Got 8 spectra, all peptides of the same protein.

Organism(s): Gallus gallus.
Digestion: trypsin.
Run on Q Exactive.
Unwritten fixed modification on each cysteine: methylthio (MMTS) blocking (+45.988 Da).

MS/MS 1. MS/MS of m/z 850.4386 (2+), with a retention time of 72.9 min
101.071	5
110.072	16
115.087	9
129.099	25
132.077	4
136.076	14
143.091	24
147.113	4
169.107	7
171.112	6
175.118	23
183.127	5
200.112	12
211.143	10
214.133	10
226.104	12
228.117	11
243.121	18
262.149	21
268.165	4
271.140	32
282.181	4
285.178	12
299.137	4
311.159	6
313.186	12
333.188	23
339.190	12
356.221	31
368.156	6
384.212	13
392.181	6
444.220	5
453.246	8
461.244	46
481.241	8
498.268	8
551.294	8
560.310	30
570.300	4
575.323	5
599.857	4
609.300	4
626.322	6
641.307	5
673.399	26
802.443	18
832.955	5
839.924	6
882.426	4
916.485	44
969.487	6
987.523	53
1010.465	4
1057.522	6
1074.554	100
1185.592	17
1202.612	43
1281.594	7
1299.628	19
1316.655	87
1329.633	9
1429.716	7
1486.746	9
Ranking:
#1 AAAGLNQSANELVQASR [confident]
Matched peaks: Imm-Q = 101.071, a2 = 115.087, internal GL = 171.112, y1 = 175.118, y2 = 262.149, b4 = 271.140, internal AAGL = 313.186, y3 = 333.188, y4-17 = 444.220, y4 = 461.244, b6-17 = 481.241, b6 = 498.268, y5 = 560.310, b7-17 = 609.300, b7 = 626.322, y6 = 673.399, y7 = 802.443, y8 = 916.485, y9 = 987.523, b11-17 = 1010.465, y10-17 = 1057.522, y10 = 1074.554, y11-17 = 1185.592, y11 = 1202.612, y12-17 = 1299.628, y12 = 1316.655, y14 = 1486.746

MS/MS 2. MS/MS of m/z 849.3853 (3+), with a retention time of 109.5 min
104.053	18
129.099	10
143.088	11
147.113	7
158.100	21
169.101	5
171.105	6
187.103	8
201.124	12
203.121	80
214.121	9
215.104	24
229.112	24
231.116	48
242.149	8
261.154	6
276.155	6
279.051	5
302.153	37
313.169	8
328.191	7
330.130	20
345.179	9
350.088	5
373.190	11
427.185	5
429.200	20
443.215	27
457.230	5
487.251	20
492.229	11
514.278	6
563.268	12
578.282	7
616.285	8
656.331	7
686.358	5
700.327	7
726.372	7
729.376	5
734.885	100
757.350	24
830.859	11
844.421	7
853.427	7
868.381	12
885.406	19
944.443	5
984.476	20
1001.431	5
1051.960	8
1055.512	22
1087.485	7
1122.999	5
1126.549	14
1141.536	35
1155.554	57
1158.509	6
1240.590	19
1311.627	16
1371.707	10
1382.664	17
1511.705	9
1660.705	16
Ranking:
#1 MVAAATNNLCEAANAAVQGHASEEK [confident]
Matched peaks: Imm-M = 104.053, y1 = 147.113, a2 = 203.121, internal AAA = 214.121, b2 = 231.116, internal VAA = 242.149, y2 = 276.155, b3 = 302.153, b4 = 373.190, y4 = 492.229, y5 = 563.268, y6 = 700.327, y7 = 757.350, y16^2+ = 830.859, y8-17 = 868.381, y8 = 885.406, y9 = 984.476, y19^2+ = 1001.431, y20^2+ = 1051.960, y10 = 1055.512, y21^2+ = 1087.485, y22^2+ = 1122.999, y11 = 1126.549, y23^2+ = 1158.509, y12 = 1240.590, y13 = 1311.627, y14 = 1382.664, y15 = 1511.705, y16 = 1660.705

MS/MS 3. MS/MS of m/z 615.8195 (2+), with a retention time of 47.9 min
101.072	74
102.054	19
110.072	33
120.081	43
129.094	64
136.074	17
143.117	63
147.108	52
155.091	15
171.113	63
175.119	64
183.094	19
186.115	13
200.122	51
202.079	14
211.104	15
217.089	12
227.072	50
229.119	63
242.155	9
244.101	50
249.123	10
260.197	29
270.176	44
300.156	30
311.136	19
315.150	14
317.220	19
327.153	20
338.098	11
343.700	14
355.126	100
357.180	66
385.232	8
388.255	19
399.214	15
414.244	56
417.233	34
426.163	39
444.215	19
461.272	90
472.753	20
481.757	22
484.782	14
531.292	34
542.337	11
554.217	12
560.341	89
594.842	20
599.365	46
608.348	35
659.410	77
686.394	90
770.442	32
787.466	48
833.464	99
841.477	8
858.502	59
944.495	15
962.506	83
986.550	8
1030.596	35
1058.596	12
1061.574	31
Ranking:
#1 EDQAQVVSNLK [confident]
Matched peaks: Imm-Q = 101.072, a1 = 102.054, y2 = 260.197, b3-18 = 355.126, y7-18^2+ = 385.232, b4-18 = 426.163, y4 = 461.272, y9-18^2+ = 484.782, b5-18 = 554.217, y5 = 560.341, y6 = 659.410, y7-17 = 770.442, y7 = 787.466, y8-17 = 841.477, y8 = 858.502
Apparently also in the isolation window: GIVEFSGKPAAR (2+, m/z 616.34): b2 = 171.113, y1 = 175.119, y4 = 414.244, y5 = 542.337, y6 = 599.365, y7 = 686.394, y8 = 833.464, y9 = 962.506, y10 = 1061.574

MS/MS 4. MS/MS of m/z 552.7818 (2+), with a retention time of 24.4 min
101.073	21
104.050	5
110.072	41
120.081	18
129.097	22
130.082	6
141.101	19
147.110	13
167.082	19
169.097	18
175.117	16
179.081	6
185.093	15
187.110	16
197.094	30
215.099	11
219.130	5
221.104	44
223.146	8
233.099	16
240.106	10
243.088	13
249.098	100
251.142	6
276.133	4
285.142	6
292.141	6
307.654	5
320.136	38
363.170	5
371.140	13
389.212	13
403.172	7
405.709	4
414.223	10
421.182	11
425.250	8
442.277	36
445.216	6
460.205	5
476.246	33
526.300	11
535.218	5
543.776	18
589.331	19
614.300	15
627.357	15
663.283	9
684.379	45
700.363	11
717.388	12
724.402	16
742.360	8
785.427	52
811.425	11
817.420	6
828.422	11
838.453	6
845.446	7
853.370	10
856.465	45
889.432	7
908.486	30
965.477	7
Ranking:
#1 (-17.03)-QHATGGQPIGR [confident]
Matched peaks: Imm-H = 110.072, y1 = 175.117, a2 = 221.104, b2 = 249.098, a3 = 292.141, b3 = 320.136, b4-18 = 403.172, b4 = 421.182, y4-17 = 425.250, y4 = 442.277, precursor-18^2+ = 543.776, y6 = 627.357, b7 = 663.283, y7 = 684.379, y8 = 785.427, y9-18 = 838.453, y9 = 856.465

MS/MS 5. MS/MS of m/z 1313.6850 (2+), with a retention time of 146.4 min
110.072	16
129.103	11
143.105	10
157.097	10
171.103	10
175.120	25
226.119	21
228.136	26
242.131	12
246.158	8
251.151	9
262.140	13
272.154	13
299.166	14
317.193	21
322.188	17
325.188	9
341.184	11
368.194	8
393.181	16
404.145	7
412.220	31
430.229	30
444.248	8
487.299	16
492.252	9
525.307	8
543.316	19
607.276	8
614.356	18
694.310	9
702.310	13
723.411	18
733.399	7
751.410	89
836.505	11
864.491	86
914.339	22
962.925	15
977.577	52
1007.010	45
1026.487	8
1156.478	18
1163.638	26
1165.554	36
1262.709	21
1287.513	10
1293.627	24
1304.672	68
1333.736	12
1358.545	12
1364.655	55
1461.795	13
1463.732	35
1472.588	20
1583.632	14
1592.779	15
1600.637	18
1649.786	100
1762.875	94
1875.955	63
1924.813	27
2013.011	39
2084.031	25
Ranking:
#1 AVTSAIAHLLGEVAQGNENYTGIAAR [confident]
Matched peaks: Imm-H = 110.072, y1 = 175.120, y2 = 246.158, internal HL = 251.151, y3 = 317.193, internal IAH = 322.188, b4-18 = 341.184, b5-18 = 412.220, b5 = 430.229, y5 = 487.299, b6-18 = 525.307, b6 = 543.316, b7 = 614.356, a8 = 723.411, b8-18 = 733.399, b8 = 751.410, b9 = 864.491, b10 = 977.577, y19^2+ = 1007.010, b12 = 1163.638, y11 = 1165.554, b13 = 1262.709, y12 = 1293.627, precursor-18^2+ = 1304.672, b14 = 1333.736, y13 = 1364.655, b15 = 1461.795, y14 = 1463.732, y15 = 1592.779, y16 = 1649.786, y17 = 1762.875, b19 = 1875.955, y19 = 2013.011, y20 = 2084.031

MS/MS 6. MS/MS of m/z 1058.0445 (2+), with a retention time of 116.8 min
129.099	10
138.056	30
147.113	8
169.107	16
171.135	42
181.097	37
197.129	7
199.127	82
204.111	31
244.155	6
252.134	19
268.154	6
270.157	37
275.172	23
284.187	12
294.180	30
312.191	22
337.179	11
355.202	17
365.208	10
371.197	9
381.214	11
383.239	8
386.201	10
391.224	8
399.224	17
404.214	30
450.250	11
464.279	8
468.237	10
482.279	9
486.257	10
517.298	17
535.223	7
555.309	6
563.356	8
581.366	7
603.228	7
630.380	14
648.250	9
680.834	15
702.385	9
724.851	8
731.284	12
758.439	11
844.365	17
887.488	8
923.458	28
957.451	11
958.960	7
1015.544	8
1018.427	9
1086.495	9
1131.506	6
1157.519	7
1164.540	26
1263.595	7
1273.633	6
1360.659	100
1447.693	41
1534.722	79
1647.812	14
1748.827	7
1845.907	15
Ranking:
#1 VVAPTISSPVCQEQLIEAGK [confident]
Matched peaks: y1 = 147.113, internal PV = 197.129, y3 = 275.172, internal PTI-18 = 294.180, internal PTI = 312.191, y4-18 = 386.201, internal PTIS = 399.224, y4 = 404.214, internal PTISS = 486.257, y5 = 517.298, b6-18 = 563.356, b6 = 581.366, internal PVCQE = 603.228, y6 = 630.380, y12^2+ = 680.834, internal PVCQEQ = 731.284, y7 = 758.439, y8 = 887.488, y17^2+ = 923.458, y9 = 1015.544, y10 = 1164.540, y12 = 1360.659, y13 = 1447.693, y14 = 1534.722, y15 = 1647.812, y17 = 1845.907

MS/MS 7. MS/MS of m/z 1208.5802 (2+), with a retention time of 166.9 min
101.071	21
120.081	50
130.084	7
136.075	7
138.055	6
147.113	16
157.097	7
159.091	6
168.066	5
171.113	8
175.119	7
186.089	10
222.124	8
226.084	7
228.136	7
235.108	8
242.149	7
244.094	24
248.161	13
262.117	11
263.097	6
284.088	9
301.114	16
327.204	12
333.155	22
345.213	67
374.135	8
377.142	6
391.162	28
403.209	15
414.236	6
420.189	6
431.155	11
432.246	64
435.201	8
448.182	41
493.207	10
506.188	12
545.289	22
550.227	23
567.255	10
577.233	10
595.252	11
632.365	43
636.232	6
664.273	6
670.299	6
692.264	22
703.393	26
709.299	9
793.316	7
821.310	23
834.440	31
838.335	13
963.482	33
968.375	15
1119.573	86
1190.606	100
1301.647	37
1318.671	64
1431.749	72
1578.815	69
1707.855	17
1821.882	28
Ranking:
#1 FGQDFNEFLQAGVEMASLSPTK [confident]
Matched peaks: Imm-Q = 101.071, Imm-F = 120.081, y1-17 = 130.084, y1 = 147.113, internal GV = 157.097, internal AGV = 228.136, internal LQ = 242.149, internal QD = 244.094, y2 = 248.161, internal FN = 262.117, internal GQD = 301.114, y3-18 = 327.204, b3 = 333.155, y3 = 345.213, internal DFN = 377.142, internal QDF = 391.162, y4-18 = 414.236, a4 = 420.189, b4-17 = 431.155, y4 = 432.246, b4 = 448.182, internal DFNE = 506.188, a5 = 567.255, b5-18 = 577.233, b5 = 595.252, y6 = 632.365, b6-17 = 692.264, y7 = 703.393, b6 = 709.299, b7-17 = 821.310, y8 = 834.440, b7 = 838.335, y9 = 963.482, b8-17 = 968.375, y11 = 1119.573, y12 = 1190.606, y13-17 = 1301.647, y13 = 1318.671, y14 = 1431.749, y15 = 1578.815, y16 = 1707.855

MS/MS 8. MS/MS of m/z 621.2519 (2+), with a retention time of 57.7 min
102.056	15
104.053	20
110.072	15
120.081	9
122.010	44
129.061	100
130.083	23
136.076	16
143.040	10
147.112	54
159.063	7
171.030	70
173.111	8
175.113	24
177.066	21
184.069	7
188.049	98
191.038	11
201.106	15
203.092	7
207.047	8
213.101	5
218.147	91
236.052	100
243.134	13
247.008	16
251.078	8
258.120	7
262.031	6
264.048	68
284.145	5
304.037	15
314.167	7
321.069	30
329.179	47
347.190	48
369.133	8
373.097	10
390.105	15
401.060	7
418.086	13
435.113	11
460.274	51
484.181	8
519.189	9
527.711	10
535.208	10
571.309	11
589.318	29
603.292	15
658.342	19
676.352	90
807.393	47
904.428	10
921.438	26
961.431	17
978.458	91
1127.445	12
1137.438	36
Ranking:
#1 NCGNMSEIEAK [confident]
Matched peaks: Imm-E = 102.056, Imm-M = 104.053, y1 = 147.112, y2 = 218.147, a2 = 236.052, internal EI = 243.134, b2 = 264.048, b3-17 = 304.037, b3 = 321.069, y3-18 = 329.179, y3 = 347.190, b4-17 = 418.086, b4 = 435.113, y4 = 460.274, y5-18 = 571.309, y5 = 589.318, y6-18 = 658.342, y6 = 676.352, y7 = 807.393, y8 = 921.438, y9-17 = 961.431, y9 = 978.458, y10 = 1127.445

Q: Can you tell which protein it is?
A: Talin-1 (TLN1, P54939).